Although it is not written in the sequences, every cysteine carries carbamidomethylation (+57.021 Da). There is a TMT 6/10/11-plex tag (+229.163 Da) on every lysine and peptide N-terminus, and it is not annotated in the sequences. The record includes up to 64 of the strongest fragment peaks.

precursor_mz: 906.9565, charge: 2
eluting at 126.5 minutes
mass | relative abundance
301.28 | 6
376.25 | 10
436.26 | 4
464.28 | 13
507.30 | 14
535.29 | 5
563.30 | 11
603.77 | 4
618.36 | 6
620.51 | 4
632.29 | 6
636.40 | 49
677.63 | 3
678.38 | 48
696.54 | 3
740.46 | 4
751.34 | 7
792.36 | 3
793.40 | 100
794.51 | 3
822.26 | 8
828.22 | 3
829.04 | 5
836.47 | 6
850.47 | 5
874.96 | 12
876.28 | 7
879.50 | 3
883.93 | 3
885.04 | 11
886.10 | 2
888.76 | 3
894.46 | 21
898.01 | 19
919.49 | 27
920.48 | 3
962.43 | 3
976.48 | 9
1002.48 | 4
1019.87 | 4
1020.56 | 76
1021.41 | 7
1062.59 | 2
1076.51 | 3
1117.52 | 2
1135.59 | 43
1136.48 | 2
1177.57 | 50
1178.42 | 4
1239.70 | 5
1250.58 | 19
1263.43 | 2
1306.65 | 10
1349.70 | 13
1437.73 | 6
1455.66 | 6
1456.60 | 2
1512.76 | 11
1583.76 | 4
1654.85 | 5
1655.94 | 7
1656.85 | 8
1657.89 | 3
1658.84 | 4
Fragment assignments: 376.25 is y1, 507.30 is y2, 636.40 is y3, 751.34 is y4, 822.26 is y5, 919.49 is y6, 1020.56 is y7, 1135.59 is y8, 1250.58 is y9, 1349.70 is y10, 1512.76 is y11, 301.28 is b1, 464.28 is b2, 563.30 is b3, 678.38 is b4, 793.40 is b5, 894.46 is b6, 1062.59 is b8, 1177.57 is b9, 1306.65 is b10, 1437.73 is b11, 618.36 is y3-H2O, 1002.48 is y7-H2O, 1117.52 is y8-H2O, 436.26 is a2, 535.29 is a3, 898.01 is precursor-H2O++, 794.51 is b5 13C, 920.48 is y6 13C, 1021.41 is y7 13C, 1136.48 is y8 13C, 1178.42 is b9 13C
Best candidate: AYVDDTPADEMK, probability 0.99
Formula: C73[13C]8H127N15[15N]2O27S
Cleavages seen: 11 of 11
Precursor neutral mass: 1811.898 Da
Order taken from the database: none

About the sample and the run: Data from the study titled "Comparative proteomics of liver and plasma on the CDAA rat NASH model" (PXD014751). The sample was taken from Rattus norvegicus. Sample conditions: strain: Han Wistar (RjHan:WI); time: 12 weeks on diet; diet: CDAA and CSAA animals mixed in one TMT plex. Protease for the digest: trypsin. Spectra from Orbitrap Fusion Lumos, fragmentation method CID. Expect fragment mass errors of up to 0.5 m/z.